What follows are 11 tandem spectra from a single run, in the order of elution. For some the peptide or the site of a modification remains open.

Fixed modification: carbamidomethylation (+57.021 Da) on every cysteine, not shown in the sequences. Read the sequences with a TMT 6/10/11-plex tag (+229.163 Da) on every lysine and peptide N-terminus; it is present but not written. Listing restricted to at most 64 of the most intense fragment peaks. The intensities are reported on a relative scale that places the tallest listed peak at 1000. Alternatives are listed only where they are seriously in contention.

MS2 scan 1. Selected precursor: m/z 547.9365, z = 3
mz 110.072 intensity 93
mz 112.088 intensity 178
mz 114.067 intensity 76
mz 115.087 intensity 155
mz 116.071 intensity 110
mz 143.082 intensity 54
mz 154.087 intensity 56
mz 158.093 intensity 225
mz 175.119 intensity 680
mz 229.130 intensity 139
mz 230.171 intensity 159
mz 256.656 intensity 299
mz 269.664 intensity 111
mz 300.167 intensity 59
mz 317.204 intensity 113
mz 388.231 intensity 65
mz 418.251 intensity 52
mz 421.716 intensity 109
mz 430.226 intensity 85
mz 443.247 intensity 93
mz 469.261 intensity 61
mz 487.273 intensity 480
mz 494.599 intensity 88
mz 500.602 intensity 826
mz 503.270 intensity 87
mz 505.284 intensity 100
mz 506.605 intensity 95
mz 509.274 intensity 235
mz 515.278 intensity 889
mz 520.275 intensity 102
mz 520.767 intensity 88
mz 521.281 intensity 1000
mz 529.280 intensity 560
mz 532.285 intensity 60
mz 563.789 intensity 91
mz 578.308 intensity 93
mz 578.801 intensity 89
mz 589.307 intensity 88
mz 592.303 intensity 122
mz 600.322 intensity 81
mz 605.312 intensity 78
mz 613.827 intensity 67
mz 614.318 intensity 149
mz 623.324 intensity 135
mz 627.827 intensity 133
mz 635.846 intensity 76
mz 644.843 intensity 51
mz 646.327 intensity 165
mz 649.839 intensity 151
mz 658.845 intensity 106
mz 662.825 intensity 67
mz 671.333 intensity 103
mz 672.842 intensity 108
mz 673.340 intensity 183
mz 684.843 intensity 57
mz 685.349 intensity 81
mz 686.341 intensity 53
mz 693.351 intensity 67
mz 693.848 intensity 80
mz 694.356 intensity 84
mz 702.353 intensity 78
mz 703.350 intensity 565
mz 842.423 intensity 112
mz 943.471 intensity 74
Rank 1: STS[Phospho]PTRGGGGSAAAR
Est. probability: 95%
Share of listed intensity explained: 52%; From protein: Protein FAM117B (Fam117b, Q3U3E2); Neutral mass: 1640.788 Da; Order taken from the database: P4-T5, G10-S11
Ion assignments: 112.088 (Imm-R-NH3) | 115.087 (int(AA-CO)) | 143.082 (int(AA)) | 158.093 (y1-NH3) | 175.119 (y1) | 229.130 (y2-NH3) | 230.171 (tag ion) | 300.167 (y3-NH3) | 317.204 (b1) | 388.231 (y4) | 418.251 (b2) | 421.716 (y10-NH3++) | 430.226 (y10++) | 487.273 (b3-H3PO4) | 515.278 (precursor-H3PO4+++) | 520.275 (y12-H2O++) | 520.767 (y12-NH3++) | 529.280 (y12++) | 532.285 (y6) | 563.789 (y13-H3PO4++) | 578.801 (b11-H3PO4++) | 589.307 (y7) | 614.318 (b12-H3PO4++) | 646.327 (y8) | 649.839 (b13-H3PO4++) | 703.350 (y9) | 842.423 (y10-NH3) | 943.471 (y11-NH3)

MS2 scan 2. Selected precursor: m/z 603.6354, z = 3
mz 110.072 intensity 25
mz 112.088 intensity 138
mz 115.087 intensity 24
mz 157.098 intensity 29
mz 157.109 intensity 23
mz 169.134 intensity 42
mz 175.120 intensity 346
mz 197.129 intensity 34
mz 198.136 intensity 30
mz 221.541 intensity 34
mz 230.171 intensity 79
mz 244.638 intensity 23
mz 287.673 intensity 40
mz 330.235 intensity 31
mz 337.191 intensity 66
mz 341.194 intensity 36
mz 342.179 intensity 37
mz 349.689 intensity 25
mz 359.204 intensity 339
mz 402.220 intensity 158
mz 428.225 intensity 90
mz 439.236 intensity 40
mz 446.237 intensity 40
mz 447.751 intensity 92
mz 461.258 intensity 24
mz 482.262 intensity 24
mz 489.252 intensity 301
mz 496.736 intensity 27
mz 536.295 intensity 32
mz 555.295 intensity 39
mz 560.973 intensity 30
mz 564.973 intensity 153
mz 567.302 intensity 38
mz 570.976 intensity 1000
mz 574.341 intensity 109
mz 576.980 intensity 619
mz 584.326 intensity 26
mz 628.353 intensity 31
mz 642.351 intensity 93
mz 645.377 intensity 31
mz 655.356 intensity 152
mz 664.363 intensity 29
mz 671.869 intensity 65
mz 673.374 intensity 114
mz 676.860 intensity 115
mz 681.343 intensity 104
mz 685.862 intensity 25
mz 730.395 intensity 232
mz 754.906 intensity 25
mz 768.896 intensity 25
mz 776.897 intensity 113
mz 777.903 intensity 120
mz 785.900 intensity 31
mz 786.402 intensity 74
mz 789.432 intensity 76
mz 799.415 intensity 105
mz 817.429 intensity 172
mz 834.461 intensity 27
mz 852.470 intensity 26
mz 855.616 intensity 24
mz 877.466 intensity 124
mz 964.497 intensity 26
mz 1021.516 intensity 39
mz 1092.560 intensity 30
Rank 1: GDSLAGSPVNRS[Phospho]PSR
Est. probability: 98%
Share of listed intensity explained: 60%; From protein: Metal transporter (Cnnm1, A0A286YDL2); Neutral mass: 1807.884 Da; Order taken from the database: G1-D2, L4-A5, P8-R11, P13-S14
Ion assignments: 112.088 (Imm-R-NH3) | 157.109 (y1-H2O) | 169.134 (int(PV-CO)) | 175.120 (y1) | 197.129 (int(PV)) | 230.171 (tag ion) | 341.194 (y3-H2O) | 342.179 (y3-NH3) | 349.689 (y6-H3PO4++) | 359.204 (y3) | 402.220 (b2) | 428.225 (y4-H3PO4) | 447.751 (y8-H3PO4++) | 461.258 (a3) | 489.252 (b3) | 496.736 (y8++) | 555.295 (y11-H3PO4++) | 570.976 (precursor-H3PO4+++) | 584.326 (b4-H2O) | 642.351 (b11++) | 645.377 (a5) | 673.374 (b5) | 676.860 (b12-H3PO4++) | 730.395 (b6) | 789.432 (a7) | 799.415 (b7-H2O) | 817.429 (b7)

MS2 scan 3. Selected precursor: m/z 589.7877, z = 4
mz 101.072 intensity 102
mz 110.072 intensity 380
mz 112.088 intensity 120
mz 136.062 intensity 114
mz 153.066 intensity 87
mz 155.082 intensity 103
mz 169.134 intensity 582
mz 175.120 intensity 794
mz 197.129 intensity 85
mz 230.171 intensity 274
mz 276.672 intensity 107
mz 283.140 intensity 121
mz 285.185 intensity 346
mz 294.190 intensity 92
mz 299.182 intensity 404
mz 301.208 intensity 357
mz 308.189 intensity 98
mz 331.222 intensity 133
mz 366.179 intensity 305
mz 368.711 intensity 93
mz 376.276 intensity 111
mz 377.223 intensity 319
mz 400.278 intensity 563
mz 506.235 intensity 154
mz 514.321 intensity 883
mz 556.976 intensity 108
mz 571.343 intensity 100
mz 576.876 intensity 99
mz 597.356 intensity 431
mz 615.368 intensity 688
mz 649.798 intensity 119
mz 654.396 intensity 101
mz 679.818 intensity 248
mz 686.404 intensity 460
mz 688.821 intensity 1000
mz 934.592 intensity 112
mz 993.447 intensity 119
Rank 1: AVNTAPVPGQT[Phospho]PHDESDRR
Est. probability: 90%
Alternatives: AVNTAPVPGQTPHDES[Phospho]DRR, 5%
Share of listed intensity explained: 71%; From protein: Synaptotagmin-7 (Syt7, Q9R0N7); Neutral mass: 2355.122 Da; Order taken from the database: P6-T11, P12-D17
Ion assignments under the best match: 101.072 (Imm-Q) | 110.072 (Imm-H) | 112.088 (Imm-R-NH3) | 155.082 (int(PG)) | 169.134 (int(PV-CO)) | 175.120 (y1) | 197.129 (int(PV)) | 230.171 (tag ion) | 283.140 (int(PGQ)) | 301.208 (b1) | 331.222 (y2) | 400.278 (b2) | 506.235 (y8++) | 514.321 (b3) | 597.356 (b4-H2O) | 615.368 (b4) | 686.404 (b5) | 688.821 (y12-H3PO4++) | 993.447 (y8-H2O)

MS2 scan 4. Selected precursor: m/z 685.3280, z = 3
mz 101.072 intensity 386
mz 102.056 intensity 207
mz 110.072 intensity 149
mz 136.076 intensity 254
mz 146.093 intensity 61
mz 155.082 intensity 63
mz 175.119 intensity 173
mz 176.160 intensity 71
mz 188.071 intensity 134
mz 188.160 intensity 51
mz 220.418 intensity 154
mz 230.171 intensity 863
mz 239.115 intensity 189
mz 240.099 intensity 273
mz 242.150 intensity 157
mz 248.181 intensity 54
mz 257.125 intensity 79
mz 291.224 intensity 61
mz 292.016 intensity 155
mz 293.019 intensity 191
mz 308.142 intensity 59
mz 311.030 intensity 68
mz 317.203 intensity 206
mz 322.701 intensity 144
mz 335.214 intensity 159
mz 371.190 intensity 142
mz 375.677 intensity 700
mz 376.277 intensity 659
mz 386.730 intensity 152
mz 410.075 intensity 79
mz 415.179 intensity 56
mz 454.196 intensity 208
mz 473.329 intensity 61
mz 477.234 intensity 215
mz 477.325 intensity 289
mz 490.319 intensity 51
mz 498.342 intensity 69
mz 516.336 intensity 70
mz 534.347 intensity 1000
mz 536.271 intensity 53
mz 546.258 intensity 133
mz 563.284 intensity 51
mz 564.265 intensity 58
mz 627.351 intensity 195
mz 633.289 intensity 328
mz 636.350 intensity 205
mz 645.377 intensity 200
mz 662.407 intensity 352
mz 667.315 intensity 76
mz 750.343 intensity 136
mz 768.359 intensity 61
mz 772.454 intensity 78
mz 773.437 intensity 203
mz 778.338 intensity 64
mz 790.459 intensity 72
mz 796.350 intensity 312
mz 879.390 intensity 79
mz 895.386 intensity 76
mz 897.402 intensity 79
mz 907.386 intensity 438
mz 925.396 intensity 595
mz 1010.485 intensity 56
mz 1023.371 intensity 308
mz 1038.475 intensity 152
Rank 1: SCSS[Phospho]YELQQQGTK
Est. probability: 90%
Alternatives: SCS[Phospho]SYELQQQGTK, 10%
Share of listed intensity explained: 61%; From protein: Muscarinic acetylcholine receptor M3 (Chrm3, Q9ERZ3); Neutral mass: 2052.962 Da; Order taken from the database: S4-E6, L7-Q8
Ion assignments under the best match: 101.072 (Imm-Q) | 102.056 (Imm-E) | 136.076 (Imm-Y) | 230.171 (tag ion) | 242.150 (int(LQ)) | 257.125 (int(QQ)) | 317.203 (b1) | 322.701 (y4-H2O++) | 371.190 (int(ELQ)) | 376.277 (y1) | 386.730 (y5-H2O++) | 477.234 (b2) | 477.325 (y2) | 516.336 (y3-H2O) | 534.347 (y3) | 536.271 (a3) | 546.258 (b3-H2O) | 564.265 (b3) | 633.289 (b4-H3PO4) | 645.377 (y4-NH3) | 662.407 (y4) | 772.454 (y5-H2O) | 773.437 (y5-NH3) | 790.459 (y5) | 796.350 (b5-H3PO4) | 925.396 (b6-H3PO4) | 1023.371 (b6) | 1038.475 (b7-H3PO4)

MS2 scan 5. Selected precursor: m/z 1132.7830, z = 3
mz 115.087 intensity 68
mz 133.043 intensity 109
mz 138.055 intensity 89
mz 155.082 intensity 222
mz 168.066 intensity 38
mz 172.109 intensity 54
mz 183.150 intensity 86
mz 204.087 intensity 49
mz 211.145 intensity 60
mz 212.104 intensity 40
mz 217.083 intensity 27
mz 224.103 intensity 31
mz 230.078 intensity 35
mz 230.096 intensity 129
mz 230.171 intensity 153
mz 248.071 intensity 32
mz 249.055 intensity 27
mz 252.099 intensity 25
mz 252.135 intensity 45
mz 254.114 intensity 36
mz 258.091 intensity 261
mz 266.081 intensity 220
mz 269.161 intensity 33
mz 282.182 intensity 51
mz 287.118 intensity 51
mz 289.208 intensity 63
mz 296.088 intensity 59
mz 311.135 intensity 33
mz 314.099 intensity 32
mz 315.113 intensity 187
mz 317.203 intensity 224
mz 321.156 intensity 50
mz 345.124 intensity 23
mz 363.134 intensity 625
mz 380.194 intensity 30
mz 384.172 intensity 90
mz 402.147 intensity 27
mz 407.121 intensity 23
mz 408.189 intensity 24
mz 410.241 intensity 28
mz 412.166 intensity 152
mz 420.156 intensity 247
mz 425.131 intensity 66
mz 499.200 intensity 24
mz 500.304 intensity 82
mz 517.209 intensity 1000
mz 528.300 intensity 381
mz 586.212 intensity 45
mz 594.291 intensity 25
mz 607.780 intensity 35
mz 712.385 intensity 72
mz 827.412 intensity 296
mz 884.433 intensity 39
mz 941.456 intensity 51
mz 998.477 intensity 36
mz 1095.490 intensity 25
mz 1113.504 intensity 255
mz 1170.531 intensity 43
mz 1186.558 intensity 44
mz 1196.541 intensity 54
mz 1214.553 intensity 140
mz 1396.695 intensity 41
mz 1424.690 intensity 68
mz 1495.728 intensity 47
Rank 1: SPNPSDGGGDTPLAQS[Phospho]DEEDGDDGGAEPGPCS
Est. probability: 90%
Share of listed intensity explained: 84%; From protein: Dysbindin domain-containing protein 2 (Dbndd2, Q9CRD4); Neutral mass: 3395.327 Da; Order taken from the database: P2-N3, P4-S5, P12-L13, Q15-E27, C31-S32
Ion assignments: 133.043 (Imm-C(cam)) | 155.082 (int(PG)) | 183.150 (int(PL-CO)) | 211.145 (int(PL)) | 212.104 (int(PN)) | 217.083 (int(DT)) | 230.078 (int(DGG)) | 230.096 (int(PC-CO)) | 230.171 (tag ion) | 248.071 (y2-H2O) | 252.135 (int(PGP)) | 258.091 (int(PC)) | 266.081 (y2) | 282.182 (int(PLA)) | 289.208 (a1) | 315.113 (int(GPC)) | 317.203 (b1) | 345.124 (y3-H2O) | 363.134 (y3) | 402.147 (y4-H2O) | 410.241 (int(PLAQ)) | 412.166 (int(PGPC)) | 420.156 (y4) | 499.200 (y5-H2O) | 500.304 (a3) | 517.209 (y5) | 528.300 (b3) | 712.385 (b5) | 827.412 (b6) | 884.433 (b7) | 941.456 (b8) | 998.477 (b9) | 1095.490 (b10-H2O) | 1113.504 (b10) | 1186.558 (a11) | 1196.541 (b11-H2O) | 1214.553 (b11) | 1396.695 (a13) | 1424.690 (b13) | 1495.728 (b14)

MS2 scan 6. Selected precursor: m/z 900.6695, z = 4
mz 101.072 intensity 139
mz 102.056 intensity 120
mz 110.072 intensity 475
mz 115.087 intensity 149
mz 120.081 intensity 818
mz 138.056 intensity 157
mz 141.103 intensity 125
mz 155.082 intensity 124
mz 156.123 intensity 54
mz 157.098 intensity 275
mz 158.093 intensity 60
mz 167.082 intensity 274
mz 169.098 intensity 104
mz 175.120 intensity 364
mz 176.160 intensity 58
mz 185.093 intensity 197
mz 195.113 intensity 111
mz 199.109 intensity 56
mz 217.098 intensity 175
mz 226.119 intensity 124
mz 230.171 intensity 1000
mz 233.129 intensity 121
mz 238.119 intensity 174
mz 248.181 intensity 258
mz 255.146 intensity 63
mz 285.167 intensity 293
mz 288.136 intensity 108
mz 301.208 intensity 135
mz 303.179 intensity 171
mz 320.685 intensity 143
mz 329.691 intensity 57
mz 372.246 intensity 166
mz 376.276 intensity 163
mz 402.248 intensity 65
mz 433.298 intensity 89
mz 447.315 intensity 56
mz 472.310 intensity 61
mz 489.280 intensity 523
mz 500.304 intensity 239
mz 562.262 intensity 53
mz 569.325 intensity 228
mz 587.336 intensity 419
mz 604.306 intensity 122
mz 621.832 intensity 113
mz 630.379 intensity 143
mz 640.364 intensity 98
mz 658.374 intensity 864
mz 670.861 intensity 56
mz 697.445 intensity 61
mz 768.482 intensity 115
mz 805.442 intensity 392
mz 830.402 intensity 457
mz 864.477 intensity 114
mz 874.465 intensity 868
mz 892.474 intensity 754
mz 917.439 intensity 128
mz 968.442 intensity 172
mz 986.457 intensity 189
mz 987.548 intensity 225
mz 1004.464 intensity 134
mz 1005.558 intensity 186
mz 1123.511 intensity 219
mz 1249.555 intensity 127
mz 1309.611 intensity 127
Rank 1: AAQSAFSIPSAGGGGGPYGSQDSVHS[Phospho]SPEDSVGAR
Est. probability: 80%
Alternatives: AAQSAFSIPSAGGGGGPYGSQDSVHSS[Phospho]PEDSVGAR, 20%
From protein: E3 ubiquitin-protein ligase ZNRF2 (Znrf2, Q71FD5); Neutral mass: 3598.649 Da
Ion assignments under the best match: 101.072 (Imm-Q) | 102.056 (Imm-E) | 110.072 (Imm-H) | 120.081 (Imm-F) | 155.082 (int(GP)) | 157.098 (int(VG)) | 158.093 (y1-NH3) | 167.082 (int(PS-H2O)) | 175.120 (y1) | 185.093 (int(PS)) | 230.171 (tag ion) | 285.167 (y3-H2O) | 301.208 (b1) | 303.179 (y3) | 372.246 (b2) | 402.248 (y4) | 472.310 (a3) | 489.280 (y5) | 500.304 (b3) | 562.262 (y11-H3PO4++) | 569.325 (b4-H2O) | 587.336 (b4) | 604.306 (y6) | 630.379 (a5) | 640.364 (b5-H2O) | 658.374 (b5) | 805.442 (b6) | 830.402 (y8) | 864.477 (a7) | 874.465 (b7-H2O) | 892.474 (b7) | 917.439 (y9) | 986.457 (y10-H3PO4) | 987.548 (b8-H2O) | 1005.558 (b8) | 1123.511 (y11-H3PO4) | 1309.611 (y13-H3PO4)

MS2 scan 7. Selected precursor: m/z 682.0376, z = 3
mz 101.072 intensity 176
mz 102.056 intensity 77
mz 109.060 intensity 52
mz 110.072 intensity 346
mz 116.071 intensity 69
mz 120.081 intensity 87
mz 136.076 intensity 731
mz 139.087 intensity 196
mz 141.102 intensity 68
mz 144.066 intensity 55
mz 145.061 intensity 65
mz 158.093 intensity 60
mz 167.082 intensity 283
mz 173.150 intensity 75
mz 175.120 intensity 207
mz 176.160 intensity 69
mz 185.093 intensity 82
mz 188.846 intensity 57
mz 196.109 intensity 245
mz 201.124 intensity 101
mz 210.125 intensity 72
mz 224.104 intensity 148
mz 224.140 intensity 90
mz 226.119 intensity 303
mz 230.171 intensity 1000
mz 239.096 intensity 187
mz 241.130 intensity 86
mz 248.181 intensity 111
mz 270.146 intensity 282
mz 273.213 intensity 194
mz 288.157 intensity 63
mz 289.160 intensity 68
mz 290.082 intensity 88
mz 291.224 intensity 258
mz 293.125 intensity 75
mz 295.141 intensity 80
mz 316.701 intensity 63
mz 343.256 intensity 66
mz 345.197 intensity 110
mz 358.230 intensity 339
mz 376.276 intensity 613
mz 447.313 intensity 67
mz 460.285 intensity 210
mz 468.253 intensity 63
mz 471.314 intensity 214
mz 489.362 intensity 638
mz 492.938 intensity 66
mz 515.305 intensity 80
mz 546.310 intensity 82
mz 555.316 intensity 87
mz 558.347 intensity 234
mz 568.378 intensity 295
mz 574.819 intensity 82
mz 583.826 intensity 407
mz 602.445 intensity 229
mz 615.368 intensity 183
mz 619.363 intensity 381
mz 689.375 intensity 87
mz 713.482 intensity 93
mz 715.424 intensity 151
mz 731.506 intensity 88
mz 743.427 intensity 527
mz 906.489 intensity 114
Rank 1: QISGQYSGS[Phospho]PQLLK
Est. probability: 75%
Alternatives: QISGQYS[Phospho]GSPQLLK, 25%
From protein: Dedicator of cytokinesis protein 7 (Dock7, Q8R1A4); Neutral mass: 2043.091 Da
Ion assignments under the best match: 101.072 (Imm-Q) | 136.076 (Imm-Y) | 230.171 (tag ion) | 358.230 (b1) | 376.276 (y1) | 471.314 (b2) | 489.362 (y2) | 558.347 (b3) | 602.445 (y3) | 615.368 (b4) | 713.482 (y4-NH3) | 743.427 (b5) | 906.489 (b6)

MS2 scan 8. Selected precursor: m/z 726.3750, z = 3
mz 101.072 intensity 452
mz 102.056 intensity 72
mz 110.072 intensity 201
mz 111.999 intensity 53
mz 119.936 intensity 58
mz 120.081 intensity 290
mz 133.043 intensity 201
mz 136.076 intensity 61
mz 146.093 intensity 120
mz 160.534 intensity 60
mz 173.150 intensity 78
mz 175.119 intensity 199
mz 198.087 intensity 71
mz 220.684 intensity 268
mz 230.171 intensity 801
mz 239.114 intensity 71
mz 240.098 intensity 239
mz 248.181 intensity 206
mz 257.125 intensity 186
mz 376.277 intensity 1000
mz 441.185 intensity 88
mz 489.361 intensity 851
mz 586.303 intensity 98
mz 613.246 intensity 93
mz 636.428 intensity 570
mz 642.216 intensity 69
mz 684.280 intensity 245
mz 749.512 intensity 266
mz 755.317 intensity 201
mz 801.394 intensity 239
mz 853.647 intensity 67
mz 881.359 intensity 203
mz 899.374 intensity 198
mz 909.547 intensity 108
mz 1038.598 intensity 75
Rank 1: SS[Phospho]EAASGIQQCLFLK
Est. probability: 75%
Alternatives: S[Phospho]SEAASGIQQCLFLK, 25%
From protein: E3 ubiquitin-protein ligase TRIM32 (Trim32, Q8CH72); Neutral mass: 2176.103 Da
Ion assignments under the best match: 101.072 (Imm-Q) | 102.056 (Imm-E) | 120.081 (Imm-F) | 133.043 (Imm-C(cam)) | 230.171 (tag ion) | 257.125 (int(QQ)) | 376.277 (y1) | 489.361 (y2) | 586.303 (b4-H3PO4) | 613.246 (b3) | 636.428 (y3) | 684.280 (b4) | 749.512 (y4) | 755.317 (b5) | 801.394 (b7-H3PO4) | 881.359 (b7-H2O) | 899.374 (b7) | 909.547 (y5)

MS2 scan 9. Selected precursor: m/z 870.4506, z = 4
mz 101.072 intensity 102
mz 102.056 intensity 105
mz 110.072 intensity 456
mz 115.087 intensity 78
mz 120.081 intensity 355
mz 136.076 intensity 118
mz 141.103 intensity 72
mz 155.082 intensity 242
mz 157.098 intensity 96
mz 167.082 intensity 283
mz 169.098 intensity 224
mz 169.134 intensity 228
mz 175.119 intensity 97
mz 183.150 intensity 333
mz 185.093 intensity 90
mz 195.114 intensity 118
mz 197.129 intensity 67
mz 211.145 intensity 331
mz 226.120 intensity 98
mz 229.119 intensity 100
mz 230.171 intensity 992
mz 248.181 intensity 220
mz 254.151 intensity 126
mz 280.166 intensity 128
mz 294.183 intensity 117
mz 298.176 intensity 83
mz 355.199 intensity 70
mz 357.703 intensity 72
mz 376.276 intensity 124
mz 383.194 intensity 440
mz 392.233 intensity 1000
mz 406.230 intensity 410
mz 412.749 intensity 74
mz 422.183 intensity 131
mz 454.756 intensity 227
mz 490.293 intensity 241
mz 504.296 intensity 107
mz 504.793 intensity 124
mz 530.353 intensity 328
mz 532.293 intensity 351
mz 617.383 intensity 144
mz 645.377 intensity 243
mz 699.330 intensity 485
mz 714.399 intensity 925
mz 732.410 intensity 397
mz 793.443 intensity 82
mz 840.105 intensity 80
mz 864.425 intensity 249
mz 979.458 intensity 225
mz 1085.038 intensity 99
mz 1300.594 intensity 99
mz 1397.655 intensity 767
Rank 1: ASGSLS[Phospho]PPVLAPLSPGVEIPPSHDLSLESCR
Est. probability: 85%
Alternatives: another sequence or form, 15%
Share of listed intensity explained: 50%; From protein: SH2B adapter protein 1 (Sh2b1, Q91ZM2); Neutral mass: 3477.773 Da; Order taken from the database: A1-S4, S6-I19, P21-H23, L25-E28, S29-C30
Ion assignments: 102.056 (Imm-E) | 110.072 (Imm-H) | 175.119 (y1) | 230.171 (tag ion) | 254.151 (int(PGV)) | 280.166 (int(PLS-H2O)) | 294.183 (int(PPV)) | 298.176 (int(PLS)) | 355.199 (int(LSPG)) | 383.194 (int(PGVE)) | 422.183 (y3) | 504.296 (a4) | 532.293 (b4) | 617.383 (a5) | 645.377 (b5) | 699.330 (y12++) | 714.399 (b6-H3PO4) | 864.425 (y7) | 979.458 (y8) | 1300.594 (y11) | 1397.655 (y12)

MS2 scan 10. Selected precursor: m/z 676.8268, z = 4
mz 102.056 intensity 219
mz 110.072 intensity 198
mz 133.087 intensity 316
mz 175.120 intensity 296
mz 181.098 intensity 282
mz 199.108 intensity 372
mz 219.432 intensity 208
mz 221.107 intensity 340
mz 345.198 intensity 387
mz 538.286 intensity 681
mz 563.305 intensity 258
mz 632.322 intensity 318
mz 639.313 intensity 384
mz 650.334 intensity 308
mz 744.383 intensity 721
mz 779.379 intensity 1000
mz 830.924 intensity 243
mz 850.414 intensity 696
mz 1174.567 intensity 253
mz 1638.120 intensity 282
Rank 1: DFASEAPTAPLSDACPLS[Phospho]PHRR
Est. probability: 90%
Share of listed intensity explained: 79%; Neutral mass: 2703.278 Da; Order taken from the database: F2-A3, P7-R21
Ion assignments: 102.056 (Imm-E) | 110.072 (Imm-H) | 175.120 (y1) | 181.098 (int(PT-H2O)) | 199.108 (int(PT)) | 345.198 (b1) | 538.286 (y9-H3PO4++) | 563.305 (b3) | 632.322 (b4-H2O) | 639.313 (y11-H3PO4++) | 650.334 (b4) | 744.383 (y13-H3PO4++) | 779.379 (b5) | 850.414 (b6)

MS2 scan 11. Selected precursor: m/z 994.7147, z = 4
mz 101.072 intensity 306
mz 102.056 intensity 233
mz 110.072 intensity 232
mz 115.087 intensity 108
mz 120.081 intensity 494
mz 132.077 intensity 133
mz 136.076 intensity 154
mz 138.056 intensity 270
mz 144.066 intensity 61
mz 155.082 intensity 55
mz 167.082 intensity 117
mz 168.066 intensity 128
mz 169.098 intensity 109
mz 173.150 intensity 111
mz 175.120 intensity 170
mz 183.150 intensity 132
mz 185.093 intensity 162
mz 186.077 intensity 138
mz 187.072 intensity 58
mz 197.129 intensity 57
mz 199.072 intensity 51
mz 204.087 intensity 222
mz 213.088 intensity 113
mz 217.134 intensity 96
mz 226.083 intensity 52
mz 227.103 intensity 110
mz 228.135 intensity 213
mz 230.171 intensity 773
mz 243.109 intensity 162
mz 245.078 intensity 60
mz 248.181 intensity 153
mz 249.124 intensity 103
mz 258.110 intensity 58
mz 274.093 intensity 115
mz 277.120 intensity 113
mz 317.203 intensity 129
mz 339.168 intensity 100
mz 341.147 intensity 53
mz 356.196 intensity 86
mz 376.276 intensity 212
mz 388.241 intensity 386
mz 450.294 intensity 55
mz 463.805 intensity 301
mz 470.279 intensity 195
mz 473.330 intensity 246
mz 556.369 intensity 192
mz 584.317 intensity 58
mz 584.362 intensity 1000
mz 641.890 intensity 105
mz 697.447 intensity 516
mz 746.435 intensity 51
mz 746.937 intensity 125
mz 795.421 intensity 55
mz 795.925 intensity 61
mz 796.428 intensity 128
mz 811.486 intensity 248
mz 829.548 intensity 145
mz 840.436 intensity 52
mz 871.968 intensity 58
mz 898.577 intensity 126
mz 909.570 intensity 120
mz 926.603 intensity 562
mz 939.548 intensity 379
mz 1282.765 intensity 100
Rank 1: SAPVLNQIFEEGES[Phospho]DDEFDM[Oxidation]DENLPPKLSR
Est. probability: 90%
Share of listed intensity explained: 62%; From protein: SNF-related serine/threonine-protein kinase (Snrk, Q8VDU5); Neutral mass: 3974.830 Da; Order taken from the database: P3-V4, I8-D21, E22-L24, P26-S29
Ion assignments: 101.072 (Imm-Q) | 102.056 (Imm-E) | 120.081 (Imm-F) | 169.098 (int(AP)) | 175.120 (y1) | 187.072 (int(EG)) | 197.129 (int(PV)) | 228.135 (int(LN)) | 230.171 (tag ion) | 243.109 (int(NQ)) | 245.078 (int(DE)) | 249.124 (int(FE-CO)) | 277.120 (int(FE)) | 317.203 (b1) | 356.196 (int(LNQ)) | 388.241 (b2) | 463.805 (y6++) | 556.369 (a4) | 584.362 (b4) | 641.890 (y9++) | 697.447 (b5) | 811.486 (b6) | 829.548 (y5) | 909.570 (y6-NH3) | 926.603 (y6) | 939.548 (b7) | 1282.765 (y9)

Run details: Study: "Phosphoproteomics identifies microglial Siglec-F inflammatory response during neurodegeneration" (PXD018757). Origin (species): Mus musculus. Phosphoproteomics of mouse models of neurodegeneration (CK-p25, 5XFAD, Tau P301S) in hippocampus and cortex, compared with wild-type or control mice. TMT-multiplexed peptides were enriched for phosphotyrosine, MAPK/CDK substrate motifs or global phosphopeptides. The sample: method: TMT labelled, phosphopeptide enrichment, LC-MS/MS. The enzyme used for digestion was trypsin. Fragmentation was done with HCD.